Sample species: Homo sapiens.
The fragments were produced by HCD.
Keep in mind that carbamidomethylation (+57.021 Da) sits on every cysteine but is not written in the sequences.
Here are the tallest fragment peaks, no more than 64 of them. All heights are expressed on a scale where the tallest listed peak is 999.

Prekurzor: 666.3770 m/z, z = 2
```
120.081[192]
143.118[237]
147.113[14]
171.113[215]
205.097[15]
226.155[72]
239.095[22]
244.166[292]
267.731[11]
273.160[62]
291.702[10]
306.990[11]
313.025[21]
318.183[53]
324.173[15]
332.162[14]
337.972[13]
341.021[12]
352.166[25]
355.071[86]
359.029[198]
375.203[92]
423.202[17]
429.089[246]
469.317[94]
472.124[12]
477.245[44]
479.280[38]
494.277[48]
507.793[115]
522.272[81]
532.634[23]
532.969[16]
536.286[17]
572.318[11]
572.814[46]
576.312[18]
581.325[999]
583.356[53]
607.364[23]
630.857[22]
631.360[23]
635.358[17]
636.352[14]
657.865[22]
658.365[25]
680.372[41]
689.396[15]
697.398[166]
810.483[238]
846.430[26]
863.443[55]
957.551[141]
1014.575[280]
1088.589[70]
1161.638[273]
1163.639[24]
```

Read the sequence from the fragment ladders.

Since the precursor at m/z 666.3770 has charge 2+, its neutral mass is 1330.739 Da.

y-ion ladder, read starting at the C-terminus, from H2O plus a proton (19.018):
y1 147.113: +128.095 = K
y2 244.166: +97.053 = P
y4 469.317: +225.151 = maybe K + P; order not shown
y5 583.356: +114.039 = N
y6 697.398: +114.042 = N
y7 810.483: +113.085 = L/I
y8 957.551: +147.068 = F
y9 1014.575: +57.024 = G
y10 1161.638: +147.063 = F
From: last y ion; to: whole peptide (MH+); difference: 170.11 = maybe A + V, or G + L/I; order not shown

In the b series, reading runs from the N-terminus and begins at a proton (1.007):
b2 171.113: +170.106 = maybe A + V, or G + L/I; order not shown
b3 318.183: +147.070 = F
b4 375.203: +57.020 = G
b5 522.272: +147.069 = F
b6 635.358: +113.086 = L/I
b8 863.443: +228.085 = maybe M + P, or N + N; order not shown
b10 1088.589: +225.146 = maybe K + P; order not shown
What remains between the final b ion and the whole peptide (MH+, less water)? 225.15 = maybe K + P; order not shown

Partial sequence: {170.106}FGFLNN{225.146}PK. Leu and Ile weigh the same, so both are written L.

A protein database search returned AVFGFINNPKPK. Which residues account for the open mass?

The gap of 170.106 is AV, calculated 170.106.
The gap of 225.146 is PK, calculated 225.148.
Peptide mass: 1330.740 Da (calculated).

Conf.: 99%
Peak annotations:
120.081: immonium F
143.118: a2
147.113: y1
171.113: b2
205.097: int FG
226.155: y2-H2O
244.166: y2
318.183: b3
352.166: int FGF
375.203: b4
469.317: y4
479.280: y8 2+
494.277: a5
507.793: y9 2+
522.272: b5
536.286: b10-NH3 2+
572.814: y10-NH3 2+
581.325: y10 2+
583.356: y5
607.364: a6
630.857: y11 2+
631.360: y11 2+ M+1
635.358: b6
657.865: prec-NH3 2+
658.365: prec-NH3 2+ M+1
680.372: y6-NH3
697.398: y6
810.483: y7
863.443: b8
957.551: y8
1014.575: y9
1088.589: b10
1161.638: y10